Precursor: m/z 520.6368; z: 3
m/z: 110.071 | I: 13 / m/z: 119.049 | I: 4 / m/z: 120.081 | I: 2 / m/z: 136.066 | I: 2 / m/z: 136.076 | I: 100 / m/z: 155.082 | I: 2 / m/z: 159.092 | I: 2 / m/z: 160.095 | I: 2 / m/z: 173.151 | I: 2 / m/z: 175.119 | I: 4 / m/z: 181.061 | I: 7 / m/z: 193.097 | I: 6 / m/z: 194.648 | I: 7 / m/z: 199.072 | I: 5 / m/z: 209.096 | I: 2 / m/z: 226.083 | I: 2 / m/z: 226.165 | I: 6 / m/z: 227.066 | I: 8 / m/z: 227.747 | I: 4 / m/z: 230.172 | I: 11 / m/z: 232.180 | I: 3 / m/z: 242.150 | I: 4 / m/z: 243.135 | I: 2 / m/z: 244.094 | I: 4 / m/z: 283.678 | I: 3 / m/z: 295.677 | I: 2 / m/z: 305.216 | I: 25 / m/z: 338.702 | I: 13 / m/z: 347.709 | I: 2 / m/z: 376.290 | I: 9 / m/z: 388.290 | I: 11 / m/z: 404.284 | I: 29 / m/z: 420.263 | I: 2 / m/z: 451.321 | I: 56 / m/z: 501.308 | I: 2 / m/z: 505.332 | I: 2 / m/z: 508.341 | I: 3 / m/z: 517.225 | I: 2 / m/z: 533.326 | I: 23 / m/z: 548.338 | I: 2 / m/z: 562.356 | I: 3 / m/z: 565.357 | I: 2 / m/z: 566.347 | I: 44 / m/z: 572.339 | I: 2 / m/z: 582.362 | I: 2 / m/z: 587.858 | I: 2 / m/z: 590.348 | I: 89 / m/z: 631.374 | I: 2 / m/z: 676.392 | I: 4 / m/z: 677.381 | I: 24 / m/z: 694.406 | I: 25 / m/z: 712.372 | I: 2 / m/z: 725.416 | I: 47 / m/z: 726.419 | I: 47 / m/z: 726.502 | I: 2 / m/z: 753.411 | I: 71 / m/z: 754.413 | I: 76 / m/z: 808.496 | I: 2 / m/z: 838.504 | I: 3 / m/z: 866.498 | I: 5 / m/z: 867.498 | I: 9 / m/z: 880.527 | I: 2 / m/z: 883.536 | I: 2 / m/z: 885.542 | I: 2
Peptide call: (tmtpro)-VEGYIQDK(tmtpro)
Confidence in the match: secure, 99%
Mods: a TMTpro tag on the N-terminus and a TMTpro tag on K8; Precursor error: +2.2 ppm; Bonds covered: 7 of 7; Source protein: Oxysterol-binding protein-related protein 1 (OSBPL1A, Q9BXW6); Species: Homo sapiens; Precursor neutral mass: 1558.889 Da; Order taken from the database: none
Identified fragments:
* 451.321 = y1+
* 226.165 = y1++
* 566.347 = y2+
* 283.678 = y2++
* 694.406 = y3+
* 347.709 = y3++
* 404.284 = b1+
* 533.326 = b2+
* 590.348 = b3+
* 753.411 = b4+
* 866.498 = b5+
* 548.338 = y2-H2O+
* 676.392 = y3-H2O+
* 677.381 = y3-NH3+
* 338.702 = y3-H2O++
* 572.339 = b3-H2O+
* 376.290 = a1+
* 505.332 = a2+
* 562.356 = a3+
* 725.416 = a4+
* 838.504 = a5+
* 242.150 = internal IQ
* 244.094 = internal QD
* 136.076 = imm Y
* 305.216 = cleaved tag

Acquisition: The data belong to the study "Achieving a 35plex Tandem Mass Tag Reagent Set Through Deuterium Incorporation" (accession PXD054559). Derived from Homo sapiens. The sample: material: cells. Peptides were produced with trypsin as the protease. Frag. method: HCD.